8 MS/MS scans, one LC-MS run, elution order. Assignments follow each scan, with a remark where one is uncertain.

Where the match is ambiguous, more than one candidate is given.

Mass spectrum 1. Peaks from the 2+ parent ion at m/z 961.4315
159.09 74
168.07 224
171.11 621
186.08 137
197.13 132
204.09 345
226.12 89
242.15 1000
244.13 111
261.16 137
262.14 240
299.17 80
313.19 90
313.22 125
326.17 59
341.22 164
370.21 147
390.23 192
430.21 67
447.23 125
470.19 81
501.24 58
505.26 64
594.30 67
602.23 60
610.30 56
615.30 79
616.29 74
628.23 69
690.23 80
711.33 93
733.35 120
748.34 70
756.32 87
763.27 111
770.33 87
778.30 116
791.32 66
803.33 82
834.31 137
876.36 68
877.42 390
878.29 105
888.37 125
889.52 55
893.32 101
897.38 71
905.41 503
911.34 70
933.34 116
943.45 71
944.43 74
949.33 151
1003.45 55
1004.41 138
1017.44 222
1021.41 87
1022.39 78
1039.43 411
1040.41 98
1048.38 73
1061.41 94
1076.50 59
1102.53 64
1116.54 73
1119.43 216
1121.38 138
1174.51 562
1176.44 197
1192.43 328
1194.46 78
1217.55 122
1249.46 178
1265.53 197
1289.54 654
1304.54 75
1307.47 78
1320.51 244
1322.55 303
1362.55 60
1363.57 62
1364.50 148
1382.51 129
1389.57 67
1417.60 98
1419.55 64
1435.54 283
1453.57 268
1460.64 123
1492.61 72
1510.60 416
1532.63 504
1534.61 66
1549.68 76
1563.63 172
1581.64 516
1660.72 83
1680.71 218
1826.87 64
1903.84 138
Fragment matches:
262.14	y2
390.23	y3
505.26	y4
748.34	y6
1017.44	y9
1265.53	y11
1322.55	y12
1453.57	y13
1510.60	y14
1581.64	y15
791.32	y15^2+
1680.71	y16
171.11	b2
242.15	b3
341.22	b4
905.41	b10
1174.51	b13
1289.54	b14
1417.60	b15
1532.63	b16
1660.72	b17
888.37	b18^2+
244.13	y2-H2O
615.30	y5-H2O
616.29	y5-NH3
1304.54	y12-H2O
1492.61	y14-H2O
1563.63	y15-H2O
313.22	a4
877.42	a10
299.17	AVAG internal
Candidate sequences:
* AVAVAGMGPEPGDDQDKDK with a sodium ion in place of a proton (+21.982 Da) (unlocalised), 90%

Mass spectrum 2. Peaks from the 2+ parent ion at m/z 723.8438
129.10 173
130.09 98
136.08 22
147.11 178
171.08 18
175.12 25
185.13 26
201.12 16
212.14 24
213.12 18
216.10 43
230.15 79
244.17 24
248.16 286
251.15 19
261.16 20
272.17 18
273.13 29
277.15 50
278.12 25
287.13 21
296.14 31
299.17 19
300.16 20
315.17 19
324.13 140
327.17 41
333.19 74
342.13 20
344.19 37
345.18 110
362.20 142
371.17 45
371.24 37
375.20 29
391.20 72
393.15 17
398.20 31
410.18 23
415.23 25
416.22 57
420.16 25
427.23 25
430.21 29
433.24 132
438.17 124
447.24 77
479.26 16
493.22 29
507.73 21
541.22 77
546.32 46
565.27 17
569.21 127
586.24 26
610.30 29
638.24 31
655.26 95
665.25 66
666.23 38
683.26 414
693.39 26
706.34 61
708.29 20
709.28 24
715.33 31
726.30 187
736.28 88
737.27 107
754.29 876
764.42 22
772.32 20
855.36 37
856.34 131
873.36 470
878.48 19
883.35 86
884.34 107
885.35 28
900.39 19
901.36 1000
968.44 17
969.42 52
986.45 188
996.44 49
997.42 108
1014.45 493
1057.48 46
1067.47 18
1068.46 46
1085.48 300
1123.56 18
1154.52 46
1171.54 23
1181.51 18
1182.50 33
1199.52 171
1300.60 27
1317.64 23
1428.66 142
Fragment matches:
147.11	y1
248.16	y2
362.20	y3
433.24	y4
546.32	y5
693.39	y6
764.42	y7
878.48	y8
1123.56	y10
1317.64	y11
324.13	b2
438.17	b3
569.21	b4
683.26	b5
754.29	b6
901.36	b7
1014.45	b8
507.73	b8^2+
1085.48	b9
1199.52	b10
129.10	y1-H2O
130.09	y1-NH3
230.15	y2-H2O
344.19	y3-H2O
345.18	y3-NH3
415.23	y4-H2O
416.22	y4-NH3
420.16	b3-H2O
665.25	b5-H2O
666.23	b5-NH3
736.28	b6-H2O
737.27	b6-NH3
883.35	b7-H2O
884.34	b7-NH3
996.44	b8-H2O
997.42	b8-NH3
1067.47	b9-H2O
1068.46	b9-NH3
1181.51	b10-H2O
1182.50	b10-NH3
296.14	a2
410.18	a3
541.22	a4
655.26	a5
726.30	a6
873.36	a7
986.45	a8
1057.48	a9
1171.54	a10
715.33	p-NH3^2+
185.13	LA internal
216.10	NT internal
261.16	FL internal
287.13	ANT internal
299.17	LAN internal
Candidate sequences:
* EH(+57.02)NMNAFLANTK, 65%
* (+57.02)-EHNMNAFLANTK, 10%
Too few site-determining ions to place the modification firmly.

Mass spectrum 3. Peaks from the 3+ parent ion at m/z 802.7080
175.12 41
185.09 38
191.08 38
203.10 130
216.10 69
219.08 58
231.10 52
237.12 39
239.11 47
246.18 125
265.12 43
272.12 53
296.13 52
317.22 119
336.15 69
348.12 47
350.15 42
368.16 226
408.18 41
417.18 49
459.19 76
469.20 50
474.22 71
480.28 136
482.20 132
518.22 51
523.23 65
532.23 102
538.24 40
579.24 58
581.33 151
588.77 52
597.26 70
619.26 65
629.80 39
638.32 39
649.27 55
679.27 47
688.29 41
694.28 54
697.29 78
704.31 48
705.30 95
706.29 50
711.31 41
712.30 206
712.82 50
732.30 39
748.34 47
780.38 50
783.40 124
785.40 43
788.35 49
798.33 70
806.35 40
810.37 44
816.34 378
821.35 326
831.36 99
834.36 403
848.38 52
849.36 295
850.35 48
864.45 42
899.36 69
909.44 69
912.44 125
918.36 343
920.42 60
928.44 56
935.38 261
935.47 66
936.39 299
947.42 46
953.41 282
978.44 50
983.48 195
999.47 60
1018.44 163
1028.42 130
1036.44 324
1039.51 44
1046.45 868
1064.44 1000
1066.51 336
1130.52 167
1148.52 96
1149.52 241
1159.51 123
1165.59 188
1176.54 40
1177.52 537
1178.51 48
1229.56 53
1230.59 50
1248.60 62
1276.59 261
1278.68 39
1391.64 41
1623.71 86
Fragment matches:
246.18	y2
317.22	y3
480.28	y4
581.33	y5
783.40	y7
912.44	y8
983.48	y9
1130.52	y10
231.10	b2
368.16	b3
469.20	b4
597.26	b5
849.36	b7
936.39	b8
1064.44	b9
1177.52	b10
1276.59	b11
1623.71	b14
1165.59	y11-CH4SO
1278.68	y12-CH4SO
350.15	b3-H2O
694.28	b6-H2O
918.36	b8-H2O
1159.51	b10-H2O
629.80	b11-H2O^2+
1036.44	b18-H2O^2+
203.10	a2
821.35	a7
1149.52	a10
1248.60	a11
191.08	M(+15.99)A-CO internal
216.10	SQ internal
219.08	M(+15.99)A internal
237.12	TY-CO internal
239.11	HT internal
265.12	TY internal
272.12	AEA internal
336.15	TYA internal
348.12	M(+15.99)AE internal
482.20	HTQN(+0.98) internal
Candidate sequences:
* TEHTQN(+0.98)HSQIVM(+15.99)AEAMTYAVK, 85%
* TEHTQNHSQ(+0.98)IVM(+15.99)AEAMTYAVK, 5%
Too few site-determining ions to place the modification firmly.
Modified residues: deamidation on N6 and oxidation on M12; Calculated mass: 2405.0991 Da

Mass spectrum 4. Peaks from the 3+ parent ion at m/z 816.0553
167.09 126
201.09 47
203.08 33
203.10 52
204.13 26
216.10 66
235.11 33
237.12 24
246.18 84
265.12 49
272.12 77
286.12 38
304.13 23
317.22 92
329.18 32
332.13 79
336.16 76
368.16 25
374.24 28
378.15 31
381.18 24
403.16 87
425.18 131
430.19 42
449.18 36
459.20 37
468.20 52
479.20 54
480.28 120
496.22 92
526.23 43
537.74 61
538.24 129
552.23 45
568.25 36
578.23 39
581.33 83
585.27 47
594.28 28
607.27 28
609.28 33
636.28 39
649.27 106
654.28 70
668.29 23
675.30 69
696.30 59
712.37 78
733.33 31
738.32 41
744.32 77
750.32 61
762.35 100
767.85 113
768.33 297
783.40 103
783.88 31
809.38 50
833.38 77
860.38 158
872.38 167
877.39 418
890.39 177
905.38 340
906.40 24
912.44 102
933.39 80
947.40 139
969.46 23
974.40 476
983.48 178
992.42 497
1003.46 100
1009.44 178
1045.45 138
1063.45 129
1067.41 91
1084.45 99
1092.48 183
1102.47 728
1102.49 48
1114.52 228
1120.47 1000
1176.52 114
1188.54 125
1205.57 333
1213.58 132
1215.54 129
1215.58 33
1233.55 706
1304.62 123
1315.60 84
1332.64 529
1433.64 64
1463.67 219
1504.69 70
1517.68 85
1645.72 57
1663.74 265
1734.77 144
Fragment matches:
246.18	y2
317.22	y3
480.28	y4
581.33	y5
712.37	y6
783.40	y7
912.44	y8
983.48	y9
1114.52	y10
1213.58	y11
425.18	b3
526.23	b4
654.28	b5
768.33	b6
905.38	b7
992.42	b8
1120.47	b9
1233.55	b10
1332.64	b11
1463.67	b12
767.85	b13^2+
1663.74	b14
1734.77	b15
636.28	b5-H2O
750.32	b6-H2O
974.40	b8-H2O
1102.47	b9-H2O
552.23	b9-NH3^2+
1215.54	b10-H2O
1315.60	b11-NH3
1517.68	b13-NH3
1645.72	b14-H2O
1092.48	b19-NH3^2+
877.39	a7
1205.57	a10
1304.62	a11
201.09	AE internal
203.08	MA internal
216.10	SQ internal
235.11	YA internal
237.12	TY-CO internal
265.12	TY internal
272.12	AEA internal
286.12	AMT-H2O internal
304.13	AMT internal
329.18	SQI internal
332.13	MAE internal
336.16	TYA internal
368.16	EHT internal
403.16	MAEA internal
Candidate sequences:
* (+57.02)-TEHTQNHSQIVMAEAMTYAVK, 75%

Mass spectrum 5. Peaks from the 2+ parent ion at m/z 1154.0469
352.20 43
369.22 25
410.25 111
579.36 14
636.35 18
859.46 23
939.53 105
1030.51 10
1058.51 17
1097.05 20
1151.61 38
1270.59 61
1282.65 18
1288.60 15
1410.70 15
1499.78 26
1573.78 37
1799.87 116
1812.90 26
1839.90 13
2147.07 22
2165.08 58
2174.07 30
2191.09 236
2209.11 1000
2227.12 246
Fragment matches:
369.22	y3
579.36	y5
939.53	y9
1151.61	y11
1282.65	y12
1410.70	y13
1573.78	y14
1799.87	y16
352.20	y3-NH3
410.25	b4-H3PO4
636.35	b6-H3PO4
1058.51	b9-H3PO4
1270.59	b11-H3PO4
Candidate sequences:
* RLAS(+79.97)PEYQMPDSTTAPLPPR, 90%
Modified residues: phosphorylation on S4; Calculated mass: 2306.0766 Da

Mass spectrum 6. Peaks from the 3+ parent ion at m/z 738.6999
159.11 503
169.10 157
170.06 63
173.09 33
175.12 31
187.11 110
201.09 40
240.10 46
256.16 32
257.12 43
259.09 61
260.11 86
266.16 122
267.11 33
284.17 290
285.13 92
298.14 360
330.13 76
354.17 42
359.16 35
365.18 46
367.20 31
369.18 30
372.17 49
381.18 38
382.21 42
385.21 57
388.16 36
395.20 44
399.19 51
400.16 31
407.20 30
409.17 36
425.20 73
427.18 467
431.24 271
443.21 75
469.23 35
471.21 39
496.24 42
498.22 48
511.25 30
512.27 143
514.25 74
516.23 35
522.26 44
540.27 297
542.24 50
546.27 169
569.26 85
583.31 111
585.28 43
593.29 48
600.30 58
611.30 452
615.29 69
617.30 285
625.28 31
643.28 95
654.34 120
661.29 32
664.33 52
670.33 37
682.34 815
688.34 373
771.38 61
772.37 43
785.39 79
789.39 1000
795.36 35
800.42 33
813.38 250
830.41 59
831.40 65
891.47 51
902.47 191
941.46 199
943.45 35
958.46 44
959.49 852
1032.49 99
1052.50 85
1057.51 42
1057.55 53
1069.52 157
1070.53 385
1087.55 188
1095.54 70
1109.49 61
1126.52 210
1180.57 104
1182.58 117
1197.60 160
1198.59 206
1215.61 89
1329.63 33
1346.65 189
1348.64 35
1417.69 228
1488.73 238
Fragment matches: none
Candidate sequences: no peptide assigned

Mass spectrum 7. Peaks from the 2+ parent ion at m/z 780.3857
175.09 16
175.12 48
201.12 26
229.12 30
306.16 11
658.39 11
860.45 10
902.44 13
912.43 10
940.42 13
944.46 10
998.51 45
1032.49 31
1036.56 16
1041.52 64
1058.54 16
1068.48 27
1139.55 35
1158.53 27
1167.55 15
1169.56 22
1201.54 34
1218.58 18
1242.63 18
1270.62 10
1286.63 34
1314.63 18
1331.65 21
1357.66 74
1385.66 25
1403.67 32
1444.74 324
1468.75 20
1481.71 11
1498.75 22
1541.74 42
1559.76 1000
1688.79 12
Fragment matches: none
Candidate sequences: not identified

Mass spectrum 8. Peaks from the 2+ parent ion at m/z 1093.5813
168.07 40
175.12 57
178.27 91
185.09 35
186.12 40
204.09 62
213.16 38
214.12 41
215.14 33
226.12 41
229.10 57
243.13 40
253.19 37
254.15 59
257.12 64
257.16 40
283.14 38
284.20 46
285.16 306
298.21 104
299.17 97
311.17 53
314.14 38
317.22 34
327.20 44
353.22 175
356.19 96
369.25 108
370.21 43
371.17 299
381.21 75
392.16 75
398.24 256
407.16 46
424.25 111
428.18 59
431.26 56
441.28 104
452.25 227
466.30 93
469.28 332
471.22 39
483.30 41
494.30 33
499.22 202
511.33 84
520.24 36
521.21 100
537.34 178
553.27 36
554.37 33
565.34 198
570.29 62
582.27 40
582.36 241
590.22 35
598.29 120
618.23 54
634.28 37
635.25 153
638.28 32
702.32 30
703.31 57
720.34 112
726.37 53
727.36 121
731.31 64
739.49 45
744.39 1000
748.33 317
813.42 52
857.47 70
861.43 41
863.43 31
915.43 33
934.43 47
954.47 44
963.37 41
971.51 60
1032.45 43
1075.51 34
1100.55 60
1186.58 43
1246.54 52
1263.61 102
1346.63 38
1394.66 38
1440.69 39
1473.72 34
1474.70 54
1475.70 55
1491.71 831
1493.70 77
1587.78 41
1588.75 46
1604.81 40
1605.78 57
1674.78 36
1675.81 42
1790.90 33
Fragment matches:
317.22	y3
431.26	y4
744.39	y7
857.47	y8
971.51	y9
1100.55	y10
1263.61	y11
1394.66	y12
1491.71	y13
1604.81	y14
285.16	b3
398.24	b4
469.28	b5
582.36	b6
726.37	y7-H2O
727.36	y7-NH3
1473.72	y13-H2O
1474.70	y13-NH3
1587.78	y14-NH3
381.21	b4-NH3
452.25	b5-NH3
565.34	b6-NH3
257.16	a3
441.28	a5
554.37	a6
185.09	PS internal
186.12	NV-CO internal
213.16	VL internal
214.12	NV internal
229.10	PM internal
284.20	VLA internal
298.21	LAL internal
314.14	PSE internal
327.20	NVL internal
392.16	PMY internal
407.16	YEN internal
428.18	PSEN internal
499.22	PSENA internal
520.24	YENL internal
521.21	PMYE internal
598.29	PSENAV internal
635.25	PMYEN internal
748.33	PMYENL internal
1475.70	y13-NH3 isotope
Candidate sequences:
* ANVLALLPMYENLPSENAVK, 75%

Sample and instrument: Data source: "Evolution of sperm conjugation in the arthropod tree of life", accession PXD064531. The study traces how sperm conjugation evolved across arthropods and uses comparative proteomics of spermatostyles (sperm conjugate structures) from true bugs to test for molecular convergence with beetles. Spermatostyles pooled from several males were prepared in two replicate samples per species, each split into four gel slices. The proteins had been digested by trypsin. Acquisition was done on Orbitrap Fusion Lumos.